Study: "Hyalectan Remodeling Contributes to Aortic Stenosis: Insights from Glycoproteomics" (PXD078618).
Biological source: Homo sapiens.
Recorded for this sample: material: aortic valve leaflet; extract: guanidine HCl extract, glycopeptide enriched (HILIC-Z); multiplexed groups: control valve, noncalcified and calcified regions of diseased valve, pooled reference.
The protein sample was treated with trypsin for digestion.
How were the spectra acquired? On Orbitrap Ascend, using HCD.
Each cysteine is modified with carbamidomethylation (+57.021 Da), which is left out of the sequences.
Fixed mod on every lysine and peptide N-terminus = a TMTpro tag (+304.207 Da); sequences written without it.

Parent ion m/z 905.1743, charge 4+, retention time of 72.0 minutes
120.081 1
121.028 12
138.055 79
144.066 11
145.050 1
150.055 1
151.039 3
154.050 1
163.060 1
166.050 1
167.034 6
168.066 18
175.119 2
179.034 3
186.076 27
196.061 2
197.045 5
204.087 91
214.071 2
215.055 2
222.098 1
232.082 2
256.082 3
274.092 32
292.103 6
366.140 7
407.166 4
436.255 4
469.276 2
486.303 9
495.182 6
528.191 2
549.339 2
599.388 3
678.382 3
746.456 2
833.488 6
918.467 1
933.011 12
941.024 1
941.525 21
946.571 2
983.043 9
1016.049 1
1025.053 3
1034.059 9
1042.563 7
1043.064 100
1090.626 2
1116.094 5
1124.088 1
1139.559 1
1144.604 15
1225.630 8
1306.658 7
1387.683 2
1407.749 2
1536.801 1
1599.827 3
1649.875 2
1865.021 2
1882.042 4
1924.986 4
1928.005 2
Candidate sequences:
* MIEN(HexNAc4Hex3Fuc1NeuAc1)GSLSFLPTLR [fairly confident, 90%]
Modifications: an N-glycan of composition HexNAc4Hex3Fuc1NeuAc1 on N4 | Chemical formula: C145[13C]7H250N24[15N]2O71S | Monoisotopic mass: 3616.6647 Da | Explained intensity: 80% | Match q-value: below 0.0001 | Neutral mass: 3616.668 Da
Peak labels:
120.081 1 immonium F
121.028 12 ?
138.055 79 ox HexNAc fragment
144.066 11 ox HexNAc fragment
145.050 1 ?
150.055 1 ?
151.039 3 ?
154.050 1 ?
163.060 1 ?
166.050 1 ?
167.034 6 ?
168.066 18 ox HexNAc-2H2O
175.119 2 y1
179.034 3 ?
186.076 27 ox HexNAc-H2O
196.061 2 ?
197.045 5 ?
204.087 91 ox HexNAc
214.071 2 ?
215.055 2 ?
222.098 1 ?
232.082 2 ?
256.082 3 ?
274.092 32 ox NeuAc-H2O
292.103 6 ox NeuAc
366.140 7 ox HexHexNAc
407.166 4 ?
436.255 4 b1
469.276 2 y4-NH3
486.303 9 y4
495.182 6 ?
528.191 2 ox Hex2HexNAc
549.339 2 b2
599.388 3 y5
678.382 3 b3
746.456 2 y6
833.488 6 y7
918.467 1 b6-H2O
933.011 12 ?
941.024 1 ?
941.525 21 Y0 2+
946.571 2 y8
983.043 9 ?
1016.049 1 ?
1025.053 3 ?
1034.059 9 ?
1042.563 7 ?
1043.064 100 Y1 2+
1090.626 2 y10
1116.094 5 Y1+Fuc 2+
1124.088 1 ?
1139.559 1 ?
1144.604 15 Y2 2+
1225.630 8 Y3 2+
1306.658 7 Y4 2+
1387.683 2 Y5 2+
1407.749 2 ?
1536.801 1 ?
1599.827 3 ?
1649.875 2 ?
1865.021 2 ?
1882.042 4 Y0
1924.986 4 ?
1928.005 2 ?